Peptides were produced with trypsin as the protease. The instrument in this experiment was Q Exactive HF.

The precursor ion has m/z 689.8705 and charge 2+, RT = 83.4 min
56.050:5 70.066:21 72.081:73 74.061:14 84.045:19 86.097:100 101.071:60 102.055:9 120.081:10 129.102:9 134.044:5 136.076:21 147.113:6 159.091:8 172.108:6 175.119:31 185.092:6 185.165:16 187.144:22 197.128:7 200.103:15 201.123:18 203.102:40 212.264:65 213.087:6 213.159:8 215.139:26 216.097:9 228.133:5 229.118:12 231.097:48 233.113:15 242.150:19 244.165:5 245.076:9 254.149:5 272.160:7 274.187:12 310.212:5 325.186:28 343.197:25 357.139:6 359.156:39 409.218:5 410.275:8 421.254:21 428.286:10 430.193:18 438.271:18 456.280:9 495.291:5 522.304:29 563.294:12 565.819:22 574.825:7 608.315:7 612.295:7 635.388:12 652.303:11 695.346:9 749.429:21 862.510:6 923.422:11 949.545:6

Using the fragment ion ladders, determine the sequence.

The 2+ precursor at m/z 689.8705 corresponds to a neutral mass of 1377.726 Da.

From the C-terminus, the y series, with water plus one proton (19.018) as its origin:
y1 175.119: +156.101 = R
y2 274.187: +99.068 = V
y3 421.254: +147.067 = F
y4 522.304: +101.050 = T
y5 635.388: +113.084 = L/I
y6 749.429: +114.041 = N
y7 862.510: +113.081 = L/I
y8 949.545: +87.035 = S
Step from the final y ion to the whole peptide (MH+): 429.19 = residues left unassigned

b series, N-terminal end first, starting from the mass of a proton (1.007):
b2 231.097: +230.090 = a gap consistent with E + T, or M + V
b3 359.156: +128.059 = Q
b4 430.193: +71.037 = A

Together the steps give <gap 230.090>QASLNLTFVR, with each open stretch written as its mass. L stands for leucine or isoleucine, which have the same mass.

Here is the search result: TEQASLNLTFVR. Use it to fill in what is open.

The gap of 230.090 is TE, calculated 230.090.
The peptide's calculated mass is 1377.725 Da.

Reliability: firm, 99%
Labelled peaks:
immonium V 72.08
a1 74.06
immonium E-H2O 84.05
immonium L/I 86.10
immonium Q 101.07
immonium E 102.06
immonium F 120.08
int(QA-CO) 172.11
y1 175.12
int(LT-CO) 187.14
int(LT-H2O) 197.13
int(QA) 200.10
int(SL) 201.12
a2 203.10
b2-H2O 213.09
int(LT) 215.14
int(LN) 228.13
b2 231.10
int(ASL-H2O) 254.15
int(ASL) 272.16
y2 274.19
b3 359.16
y3 421.25
b4 430.19
y4 522.30
y10-H2O^2 565.82
y10^2 574.83
b6-H2O 612.30
y5 635.39
y6 749.43
y7 862.51
y8 949.55
Apparently also in the isolation window: AGLTLGDVDQYAR, charge 2, m/z 689.85; its peaks: b3 242.15, b4 343.20, y3 409.22, b5 456.28, y5 652.30, y8 923.42